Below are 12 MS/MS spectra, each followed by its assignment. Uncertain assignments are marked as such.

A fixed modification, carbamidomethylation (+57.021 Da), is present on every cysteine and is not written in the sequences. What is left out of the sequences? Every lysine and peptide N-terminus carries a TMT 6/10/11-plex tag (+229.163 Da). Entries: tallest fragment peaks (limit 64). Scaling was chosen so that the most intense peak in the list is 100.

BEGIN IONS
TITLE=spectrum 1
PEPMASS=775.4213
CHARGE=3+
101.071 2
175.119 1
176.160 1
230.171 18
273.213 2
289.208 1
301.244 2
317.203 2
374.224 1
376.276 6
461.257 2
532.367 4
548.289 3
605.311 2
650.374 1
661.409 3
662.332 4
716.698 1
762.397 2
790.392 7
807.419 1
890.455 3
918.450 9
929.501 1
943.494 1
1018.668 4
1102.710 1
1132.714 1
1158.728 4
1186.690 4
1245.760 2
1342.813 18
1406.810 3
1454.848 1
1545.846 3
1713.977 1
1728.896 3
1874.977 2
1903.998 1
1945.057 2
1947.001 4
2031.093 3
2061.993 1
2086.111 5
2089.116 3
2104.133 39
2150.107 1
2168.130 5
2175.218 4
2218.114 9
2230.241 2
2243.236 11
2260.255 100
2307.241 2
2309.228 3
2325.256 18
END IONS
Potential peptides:
1. SGSSGGQQPSGM(ox)KEGVK, probability 99%
Peak assignments:
ion	m/z
y1	376.28
y3	532.37
y4	661.41
y5	1018.67
y9	1406.81
b1	317.20
b2	374.22
b3	461.26
b4	548.29
b5	605.31
b6	662.33
b7	790.39
b8	918.45
y7-CH4SO	1158.73
y8-CH4SO	1245.76
y9-CH4SO	1342.81
b14-CH4SO	1728.90
a1	289.21
a7	762.40
a8	890.46
Imm-Q	101.07
whole tag	230.17

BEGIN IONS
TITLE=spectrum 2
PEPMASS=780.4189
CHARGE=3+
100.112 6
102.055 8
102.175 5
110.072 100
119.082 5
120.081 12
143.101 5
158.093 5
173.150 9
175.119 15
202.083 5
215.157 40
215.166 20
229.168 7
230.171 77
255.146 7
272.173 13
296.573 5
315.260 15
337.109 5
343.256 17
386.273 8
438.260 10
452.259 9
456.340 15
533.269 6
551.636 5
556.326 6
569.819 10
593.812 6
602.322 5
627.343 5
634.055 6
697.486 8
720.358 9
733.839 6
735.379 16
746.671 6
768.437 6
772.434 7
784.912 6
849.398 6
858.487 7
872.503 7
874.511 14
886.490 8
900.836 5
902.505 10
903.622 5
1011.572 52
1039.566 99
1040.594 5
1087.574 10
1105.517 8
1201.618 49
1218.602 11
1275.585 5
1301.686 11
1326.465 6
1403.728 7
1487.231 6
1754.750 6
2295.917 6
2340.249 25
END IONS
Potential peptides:
1. RPGQSFHVNSEVNSVLSPR, probability 90%
Peak assignments:
ion	m/z
y1	175.12
y2	272.17
y7	772.43
y10	1087.57
y11	1201.62
b1	386.27
b6	902.51
b7	1039.57
b8++	569.82
y1-NH3	158.09
y2-NH3	255.15
a6	874.51
a7	1011.57
Imm-E	102.06
Imm-H	110.07
Imm-F	120.08
whole tag	230.17

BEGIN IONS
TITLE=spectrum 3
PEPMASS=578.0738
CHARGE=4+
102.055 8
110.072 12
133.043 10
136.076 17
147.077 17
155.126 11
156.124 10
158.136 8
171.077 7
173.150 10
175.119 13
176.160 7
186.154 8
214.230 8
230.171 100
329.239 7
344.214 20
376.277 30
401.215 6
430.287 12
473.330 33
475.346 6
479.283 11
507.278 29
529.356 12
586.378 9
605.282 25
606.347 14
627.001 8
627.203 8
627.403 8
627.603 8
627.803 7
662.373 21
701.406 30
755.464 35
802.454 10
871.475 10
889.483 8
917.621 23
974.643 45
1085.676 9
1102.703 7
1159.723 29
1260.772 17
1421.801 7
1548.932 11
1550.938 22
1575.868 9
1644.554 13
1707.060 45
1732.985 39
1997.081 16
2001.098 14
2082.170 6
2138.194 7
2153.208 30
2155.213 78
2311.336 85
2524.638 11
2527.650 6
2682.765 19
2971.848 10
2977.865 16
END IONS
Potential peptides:
1. VTVGDTSCTGQGPSKK, probability 99%
Peak assignments:
ion	m/z
y1	376.28
y4	917.62
y5	974.64
y6	1102.70
y7	1159.72
y8	1260.77
b1	329.24
b2	430.29
b3	529.36
b4	586.38
b5	701.41
b6	802.45
b7	889.48
y6-NH3	1085.68
b7-H2O	871.48
Imm-C(cam)	133.04
whole tag	230.17

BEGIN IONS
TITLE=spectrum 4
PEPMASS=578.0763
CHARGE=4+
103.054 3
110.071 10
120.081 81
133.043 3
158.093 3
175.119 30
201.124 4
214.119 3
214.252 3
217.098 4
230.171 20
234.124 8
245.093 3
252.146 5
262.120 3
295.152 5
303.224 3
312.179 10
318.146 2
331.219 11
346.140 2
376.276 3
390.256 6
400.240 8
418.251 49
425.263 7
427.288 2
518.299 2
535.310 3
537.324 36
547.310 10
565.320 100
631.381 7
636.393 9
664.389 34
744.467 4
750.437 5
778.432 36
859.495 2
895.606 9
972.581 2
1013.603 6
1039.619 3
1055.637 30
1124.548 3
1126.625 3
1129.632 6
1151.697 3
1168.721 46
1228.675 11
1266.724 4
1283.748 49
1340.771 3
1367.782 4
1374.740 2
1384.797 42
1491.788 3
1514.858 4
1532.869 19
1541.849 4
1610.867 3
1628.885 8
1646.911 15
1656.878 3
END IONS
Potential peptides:
1. TSFVNFTDICKLLHR, probability 99%
Peak assignments:
ion	m/z
y1	175.12
y2	312.18
y3	425.26
y5	895.61
y6	1055.64
y7	1168.72
y8	1283.75
y9	1384.80
b1	331.22
b2	418.25
b3	565.32
b4	664.39
b5	778.43
y1-NH3	158.09
y2-NH3	295.15
y7-NH3	1151.70
y8-NH3	1266.72
y9-NH3	1367.78
y11-NH3	1628.89
b2-H2O	400.24
b3-H2O	547.31
b8-NH3	1124.55
a1	303.22
a2	390.26
a3	537.32
a4	636.39
a5	750.44
internal VN	214.12
internal NF-CO	234.12
internal NF	262.12
internal CK	518.30
internal ICK	631.38
internal ICKL	744.47
Imm-H	110.07
Imm-F	120.08
Imm-C(cam)	133.04
whole tag	230.17

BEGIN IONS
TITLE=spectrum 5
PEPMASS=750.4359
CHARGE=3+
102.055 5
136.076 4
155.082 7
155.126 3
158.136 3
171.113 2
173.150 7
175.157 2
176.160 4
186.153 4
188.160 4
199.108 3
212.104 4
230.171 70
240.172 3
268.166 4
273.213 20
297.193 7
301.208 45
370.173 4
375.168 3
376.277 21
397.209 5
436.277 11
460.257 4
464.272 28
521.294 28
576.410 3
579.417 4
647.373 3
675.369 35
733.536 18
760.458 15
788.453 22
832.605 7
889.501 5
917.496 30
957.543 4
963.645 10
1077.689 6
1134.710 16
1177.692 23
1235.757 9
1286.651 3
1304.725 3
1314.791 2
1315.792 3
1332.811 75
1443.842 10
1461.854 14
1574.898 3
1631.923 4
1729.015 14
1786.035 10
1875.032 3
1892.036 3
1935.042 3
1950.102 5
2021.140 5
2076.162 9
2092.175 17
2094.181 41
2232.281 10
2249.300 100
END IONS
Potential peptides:
1. AYGPGIEPTGNMVKK, probability 99%
Peak assignments:
ion	m/z
y1	376.28
y2	733.54
y3	832.61
y4	963.65
y5	1077.69
y6	1134.71
y7	1235.76
y8	1332.81
y9	1461.85
y12	1729.02
y13	1786.04
b1	301.21
b2	464.27
b3	521.29
b5	675.37
b6	788.45
b7	917.50
b11	1286.65
y8-H2O	1314.79
y8-NH3	1315.79
y9-H2O	1443.84
a1	273.21
a2	436.28
a5	647.37
a6	760.46
a7	889.50
p	2249.30
internal GP	155.08
internal GI	171.11
internal PT	199.11
internal GPG	212.10
internal PGI	268.17
internal PTGN	370.17
internal YGPG	375.17
internal PGIE	397.21
Imm-E	102.06
Imm-Y	136.08
whole tag	230.17

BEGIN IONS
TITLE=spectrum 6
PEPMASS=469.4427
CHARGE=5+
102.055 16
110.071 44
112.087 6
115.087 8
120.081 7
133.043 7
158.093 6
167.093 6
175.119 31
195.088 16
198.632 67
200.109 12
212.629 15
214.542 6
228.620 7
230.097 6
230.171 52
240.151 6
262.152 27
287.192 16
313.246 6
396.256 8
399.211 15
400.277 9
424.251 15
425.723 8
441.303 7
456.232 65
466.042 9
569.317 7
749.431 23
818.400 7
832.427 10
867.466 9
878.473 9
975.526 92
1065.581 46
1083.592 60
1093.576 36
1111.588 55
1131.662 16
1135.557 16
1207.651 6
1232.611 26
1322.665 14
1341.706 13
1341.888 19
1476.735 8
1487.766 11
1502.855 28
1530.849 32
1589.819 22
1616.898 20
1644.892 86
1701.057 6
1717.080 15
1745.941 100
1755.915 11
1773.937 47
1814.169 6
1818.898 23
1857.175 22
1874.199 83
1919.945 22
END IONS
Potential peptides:
1. GHTGERPFPCPECGKR, probability 99%
Peak assignments:
ion	m/z
y1	175.12
y4	749.43
y5	878.47
y6	975.53
y7	1135.56
y8	1232.61
y10	1476.74
y13	1818.90
y14	1919.95
b1	287.19
b2	424.25
b2++	212.63
b6	867.47
b8	1111.59
y1-NH3	158.09
b6-NH3++	425.72
b8-H2O	1093.58
a2	396.26
a8	1083.59
p-NH3^5	466.04
Imm-E	102.06
Imm-H	110.07
Imm-R-NH3	112.09
Imm-F	120.08
Imm-C(cam)	133.04
whole tag	230.17

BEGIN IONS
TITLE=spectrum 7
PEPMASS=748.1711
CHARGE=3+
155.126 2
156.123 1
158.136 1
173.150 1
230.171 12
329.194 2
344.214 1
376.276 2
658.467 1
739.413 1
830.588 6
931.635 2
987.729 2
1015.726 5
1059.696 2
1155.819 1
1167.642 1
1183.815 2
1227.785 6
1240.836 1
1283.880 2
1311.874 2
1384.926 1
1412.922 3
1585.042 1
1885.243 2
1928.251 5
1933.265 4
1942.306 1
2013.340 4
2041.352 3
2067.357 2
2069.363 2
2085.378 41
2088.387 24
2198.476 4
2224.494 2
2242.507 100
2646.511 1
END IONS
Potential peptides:
1. AKKPAGATPKK, probability 90%
Peak assignments:
ion	m/z
y1	376.28
y3	830.59
y4	931.64
y6	1059.70
y8	1227.79
y9	1585.04
y10	1942.31
b2	658.47
b3	1015.73
b5	1183.82
b6	1240.84
b7	1311.87
b8	1412.92
a3	987.73
a5	1155.82
a7	1283.88
a8	1384.93
p	2242.51
whole tag	230.17

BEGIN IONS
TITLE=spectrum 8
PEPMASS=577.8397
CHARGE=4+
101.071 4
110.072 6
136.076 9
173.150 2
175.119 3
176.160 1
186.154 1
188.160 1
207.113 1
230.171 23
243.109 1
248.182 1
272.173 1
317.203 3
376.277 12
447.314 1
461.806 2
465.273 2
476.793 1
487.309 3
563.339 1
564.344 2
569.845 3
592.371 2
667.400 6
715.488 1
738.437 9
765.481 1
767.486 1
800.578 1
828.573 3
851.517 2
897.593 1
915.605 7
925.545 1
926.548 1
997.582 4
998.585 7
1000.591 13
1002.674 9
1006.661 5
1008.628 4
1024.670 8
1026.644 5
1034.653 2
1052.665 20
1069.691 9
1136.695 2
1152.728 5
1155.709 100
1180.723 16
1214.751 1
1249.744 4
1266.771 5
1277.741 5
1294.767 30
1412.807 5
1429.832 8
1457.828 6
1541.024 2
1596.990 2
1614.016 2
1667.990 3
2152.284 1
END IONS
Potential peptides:
1. QKISHQNYIAYQK, probability 99%
Peak assignments:
ion	m/z
y1	376.28
y3	667.40
y4	738.44
y5	851.52
b2	715.49
b3	828.57
b4	915.61
b5	1052.67
b6	1180.72
b7	1294.77
b8	1457.83
y2-NH3	487.31
b4-H2O	897.59
b5-H2O	1034.65
b7-NH3	1277.74
a3	800.58
a5	1024.67
a6	1152.73
a7	1266.77
a8	1429.83
Imm-Q	101.07
Imm-H	110.07
Imm-Y	136.08
whole tag	230.17

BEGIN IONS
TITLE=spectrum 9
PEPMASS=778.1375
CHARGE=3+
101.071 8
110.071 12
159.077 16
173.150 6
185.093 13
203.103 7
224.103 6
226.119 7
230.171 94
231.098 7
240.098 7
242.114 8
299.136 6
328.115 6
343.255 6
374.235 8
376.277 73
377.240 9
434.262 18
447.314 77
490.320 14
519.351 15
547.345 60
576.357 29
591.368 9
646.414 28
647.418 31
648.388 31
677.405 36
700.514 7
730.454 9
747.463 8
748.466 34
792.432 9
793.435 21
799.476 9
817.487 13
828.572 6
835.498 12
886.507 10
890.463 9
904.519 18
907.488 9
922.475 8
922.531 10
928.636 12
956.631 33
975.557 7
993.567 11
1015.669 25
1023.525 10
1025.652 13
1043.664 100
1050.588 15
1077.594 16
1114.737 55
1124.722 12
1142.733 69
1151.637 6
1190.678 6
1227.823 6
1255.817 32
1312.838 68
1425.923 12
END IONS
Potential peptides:
1. LKAGQSVIGLQMGTNK, probability 99%
Peak assignments:
ion	m/z
y1	376.28
y2	490.32
y3	591.37
y4	648.39
y6	907.49
y8	1077.59
y9	1190.68
b1	343.26
b2	700.51
b4	828.57
b5	956.63
b6	1043.66
b7	1142.73
b8	1255.82
b9	1312.84
b10	1425.92
y6-NH3	890.46
b6-H2O	1025.65
b7-H2O	1124.72
a5	928.64
a6	1015.67
a7	1114.74
a8	1227.82
Imm-Q	101.07
whole tag	230.17

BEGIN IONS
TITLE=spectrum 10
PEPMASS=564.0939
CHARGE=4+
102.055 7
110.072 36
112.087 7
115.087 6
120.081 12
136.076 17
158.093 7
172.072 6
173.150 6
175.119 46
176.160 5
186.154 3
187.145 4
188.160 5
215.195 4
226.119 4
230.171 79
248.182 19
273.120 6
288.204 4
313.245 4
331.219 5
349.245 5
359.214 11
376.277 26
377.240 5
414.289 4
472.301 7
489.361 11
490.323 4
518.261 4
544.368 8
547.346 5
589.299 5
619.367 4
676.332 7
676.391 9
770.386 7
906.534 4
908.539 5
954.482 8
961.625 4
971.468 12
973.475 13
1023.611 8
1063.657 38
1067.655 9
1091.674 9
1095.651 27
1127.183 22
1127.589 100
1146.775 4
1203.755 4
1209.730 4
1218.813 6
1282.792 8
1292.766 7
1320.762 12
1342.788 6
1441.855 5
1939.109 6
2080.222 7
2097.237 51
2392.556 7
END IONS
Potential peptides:
1. FLNKEITSVGSSKR, probability 90%
Peak assignments:
ion	m/z
y1	175.12
b1	377.24
b2	490.32
b4	961.63
b6	1203.76
y1-NH3	158.09
a1	349.25
p++	1127.18
Imm-E	102.06
Imm-R-NH3	112.09
Imm-F	120.08
whole tag	230.17

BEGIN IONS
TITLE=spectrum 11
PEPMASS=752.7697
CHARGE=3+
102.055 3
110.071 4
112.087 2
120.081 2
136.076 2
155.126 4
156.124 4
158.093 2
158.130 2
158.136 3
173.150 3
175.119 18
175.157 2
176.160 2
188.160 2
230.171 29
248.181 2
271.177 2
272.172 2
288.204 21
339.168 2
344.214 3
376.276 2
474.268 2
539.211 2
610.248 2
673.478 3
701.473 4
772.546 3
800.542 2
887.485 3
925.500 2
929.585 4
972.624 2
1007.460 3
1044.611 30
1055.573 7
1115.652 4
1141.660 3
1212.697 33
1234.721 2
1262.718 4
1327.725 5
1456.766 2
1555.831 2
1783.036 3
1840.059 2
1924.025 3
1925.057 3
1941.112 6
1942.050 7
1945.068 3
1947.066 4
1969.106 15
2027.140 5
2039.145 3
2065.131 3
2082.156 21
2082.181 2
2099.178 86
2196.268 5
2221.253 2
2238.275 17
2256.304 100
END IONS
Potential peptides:
1. NKVEDAFYKGELR, probability 99%
Peak assignments:
ion	m/z
y1	175.12
y2	288.20
y4	474.27
y7	1141.66
y8	1212.70
y9	1327.73
y10	1456.77
y11	1555.83
b1	344.21
b2	701.47
b3	800.54
b4	929.59
b5	1044.61
b6	1115.65
b7	1262.72
b9	1783.04
b10	1840.06
b11	1969.11
b12	2082.18
y1-NH3	158.09
y2-NH3	271.18
a2	673.48
a3	772.55
a7	1234.72
a11	1941.11
p	2256.30
Imm-E	102.06
Imm-R-NH3	112.09
Imm-F	120.08
Imm-Y	136.08
whole tag	230.17

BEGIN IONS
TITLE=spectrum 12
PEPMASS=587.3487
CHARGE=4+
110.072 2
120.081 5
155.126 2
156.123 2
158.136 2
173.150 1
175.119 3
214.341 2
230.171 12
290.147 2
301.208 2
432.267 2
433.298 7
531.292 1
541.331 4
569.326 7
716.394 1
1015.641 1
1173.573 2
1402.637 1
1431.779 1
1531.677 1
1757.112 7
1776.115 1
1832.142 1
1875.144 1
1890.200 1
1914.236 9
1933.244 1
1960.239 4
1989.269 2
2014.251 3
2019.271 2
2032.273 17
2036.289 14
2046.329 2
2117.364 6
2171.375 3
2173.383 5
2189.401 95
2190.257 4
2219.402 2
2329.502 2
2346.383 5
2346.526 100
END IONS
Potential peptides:
1. LKNTPVKSSEGSQQR, probability 60%
Peak assignments:
ion	m/z
y1	175.12
y11	1431.78
y11++	716.39
p	2346.38
whole tag	230.17

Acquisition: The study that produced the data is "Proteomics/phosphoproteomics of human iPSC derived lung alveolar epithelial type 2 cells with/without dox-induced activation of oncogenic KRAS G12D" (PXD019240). Taxon: Homo sapiens. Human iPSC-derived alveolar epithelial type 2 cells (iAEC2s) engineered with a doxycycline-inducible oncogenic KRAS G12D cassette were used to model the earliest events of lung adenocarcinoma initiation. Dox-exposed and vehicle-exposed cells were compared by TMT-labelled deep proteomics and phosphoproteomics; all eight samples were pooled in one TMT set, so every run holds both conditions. Cleavage enzyme: trypsin. The instrument used was Q Exactive HF-X. Fragment m/z values are singly charged equivalents where a charge could be assigned, and as recorded otherwise.